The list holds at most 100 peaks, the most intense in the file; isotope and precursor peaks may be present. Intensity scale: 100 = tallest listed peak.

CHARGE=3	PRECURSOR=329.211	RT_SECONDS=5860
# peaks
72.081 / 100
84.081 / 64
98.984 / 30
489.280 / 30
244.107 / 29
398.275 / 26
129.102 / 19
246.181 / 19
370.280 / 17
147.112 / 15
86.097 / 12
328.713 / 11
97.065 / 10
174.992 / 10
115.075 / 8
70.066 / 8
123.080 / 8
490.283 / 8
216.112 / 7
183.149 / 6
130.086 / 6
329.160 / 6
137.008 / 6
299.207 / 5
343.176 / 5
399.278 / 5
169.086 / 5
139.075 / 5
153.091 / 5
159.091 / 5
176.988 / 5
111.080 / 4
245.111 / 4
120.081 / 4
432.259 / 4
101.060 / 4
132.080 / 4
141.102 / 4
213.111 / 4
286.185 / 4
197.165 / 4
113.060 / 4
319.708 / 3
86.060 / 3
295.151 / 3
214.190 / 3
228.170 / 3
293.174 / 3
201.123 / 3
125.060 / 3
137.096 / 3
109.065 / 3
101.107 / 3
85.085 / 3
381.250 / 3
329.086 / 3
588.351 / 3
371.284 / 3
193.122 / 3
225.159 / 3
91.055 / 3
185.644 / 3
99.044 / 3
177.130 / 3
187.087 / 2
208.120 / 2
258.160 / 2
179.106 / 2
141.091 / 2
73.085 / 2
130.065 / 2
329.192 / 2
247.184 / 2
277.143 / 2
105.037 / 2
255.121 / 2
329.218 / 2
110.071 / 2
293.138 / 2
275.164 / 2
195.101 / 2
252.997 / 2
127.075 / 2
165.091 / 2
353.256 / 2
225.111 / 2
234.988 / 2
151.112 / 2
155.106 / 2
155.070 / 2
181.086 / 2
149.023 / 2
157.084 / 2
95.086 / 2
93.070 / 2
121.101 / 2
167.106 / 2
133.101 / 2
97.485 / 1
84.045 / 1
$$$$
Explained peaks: {"147.112": "y1", "246.181": "y2", "432.259": "y3", "489.280": "y4", "588.351": "y5", "299.207": "b3", "398.275": "b4", "129.102": "y1-18", "130.086": "y1-17", "228.170": "y2-18", "208.120": "y3-17^2", "225.159": "b2-17", "141.102": "b3-18^2", "381.250": "b4-17", "101.107": "a1", "214.190": "a2", "370.280": "a4", "343.176": "VGW internal", "72.081": "V immonium", "84.081": "K-17 immonium", "86.097": "L/I immonium", "159.091": "W immonium", "73.085": "V immonium 13C", "85.085": "K-17 immonium 13C", "247.184": "y2 13C", "371.284": "a4 13C", "399.278": "b4 13C", "490.283": "y4 13C"}
Rank 1: KIGVVGWVK, very strong, 99%
Modified residues: none; Chemical formula: C48H80N12O10; Monoisotopic mass: 984.6120 Da; Matched intensity: 56%; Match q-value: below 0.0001; Protein: Acylphosphatase (ACYP2, A0A1D5RJS7); Location: 61-69; Measured neutral mass: 984.611 Da; Stretches of unproven order: K1-G3

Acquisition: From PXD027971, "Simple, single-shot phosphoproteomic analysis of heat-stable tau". Species listed for the study: Macaca mulatta and Rattus norvegicus. Peptides were produced with trypsin as the protease. The peptides were measured on Q Exactive.